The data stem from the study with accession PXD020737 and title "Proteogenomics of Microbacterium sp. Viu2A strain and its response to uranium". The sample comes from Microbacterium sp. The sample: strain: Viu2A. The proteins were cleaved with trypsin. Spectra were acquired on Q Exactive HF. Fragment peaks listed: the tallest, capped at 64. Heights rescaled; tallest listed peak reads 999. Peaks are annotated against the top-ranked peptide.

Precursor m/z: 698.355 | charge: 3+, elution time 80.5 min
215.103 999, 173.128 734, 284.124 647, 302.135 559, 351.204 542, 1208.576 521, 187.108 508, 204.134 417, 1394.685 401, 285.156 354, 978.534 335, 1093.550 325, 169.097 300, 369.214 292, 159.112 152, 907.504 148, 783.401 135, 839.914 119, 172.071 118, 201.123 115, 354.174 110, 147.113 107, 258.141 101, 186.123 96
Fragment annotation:
- y1, 147.113
- y2, 204.134
- y3, 351.204
- y8, 907.504
- y9, 978.534
- y10, 1093.550
- y11, 1208.576
- y13, 1394.685
- y16++, 839.914
- b2, 215.103
- b3, 302.135
- y2-H2O, 186.123
- b3-H2O, 284.124
- a2, 187.108
- internal NG, 172.071
- internal SI-CO, 173.128
- internal SI, 201.123
- internal ING, 285.156
Best match: VDSINGLSVDDAATRVEFGK
Conf.: confident, 99%
Matched intensity: 87%; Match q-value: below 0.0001; From protein: Transcription termination factor Rho (rho, A0A4Y4B8I8); Precursor neutral mass: 2092.043 Da; Stretches of unproven order: V1-D2, N5-L7, S8-V9, A13-E17